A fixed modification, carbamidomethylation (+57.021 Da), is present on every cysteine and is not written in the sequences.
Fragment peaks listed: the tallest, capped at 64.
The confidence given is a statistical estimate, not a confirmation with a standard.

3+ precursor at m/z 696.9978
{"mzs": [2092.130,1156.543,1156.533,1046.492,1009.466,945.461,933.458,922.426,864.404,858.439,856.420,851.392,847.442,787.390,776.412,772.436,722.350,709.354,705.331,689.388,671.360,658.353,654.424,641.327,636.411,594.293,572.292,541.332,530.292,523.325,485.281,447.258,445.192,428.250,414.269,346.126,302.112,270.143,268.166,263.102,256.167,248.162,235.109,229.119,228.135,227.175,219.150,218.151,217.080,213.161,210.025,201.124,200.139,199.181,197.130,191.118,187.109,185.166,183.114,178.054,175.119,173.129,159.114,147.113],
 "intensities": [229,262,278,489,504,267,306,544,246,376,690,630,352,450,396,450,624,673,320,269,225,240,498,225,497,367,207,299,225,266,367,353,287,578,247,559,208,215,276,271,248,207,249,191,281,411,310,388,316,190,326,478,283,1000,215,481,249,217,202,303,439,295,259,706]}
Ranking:
1. LLSEEVFDFSAEQM[Oxidation]TQAK (high)
Modifications: oxidation on M14
Formula: C91H141N21O33S
Mass error: -0.3 ppm
Intensity explained: 44%
Backbone bonds with an ion: 12 of 17
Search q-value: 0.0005
Protein: Exportin-1 (CRM1, P30822)
Precursor neutral mass: 2087.972 Da
Peak labels: y1 at 147.11, y2 at 218.15, y4 at 447.26, y5 at 594.29, y6 at 722.35, y7 at 851.39, y8 at 922.43, y9 at 1009.47, y10 at 1156.53, b2 at 227.18, b5 at 572.29, b6 at 671.36, b8 at 933.46, y2-H2O at 200.14, y2-NH3 at 201.12, y5-CH4SO at 530.29, y6-CH4SO at 658.35, y6-NH3 at 705.33, y7-CH4SO at 787.39, y8-CH4SO at 858.44, y9-CH4SO at 945.46, a2 at 199.18, internal-SEE at 346.13, internal-SEEV at 445.19

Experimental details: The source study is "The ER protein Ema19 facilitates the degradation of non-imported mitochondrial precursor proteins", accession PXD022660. Species listed for the study: Chlamydomonas reinhardtii and Saccharomyces cerevisiae. Sample conditions: material: cell lysate; medium: full medium with 2% glucose; extract: GFP-Trap co-immunoprecipitation, on-bead tryptic digest. The peptides result from digestion with trypsin. Spectrometer: Q Exactive HF. The software merged each recognised isotope cluster into one peak at charge 1.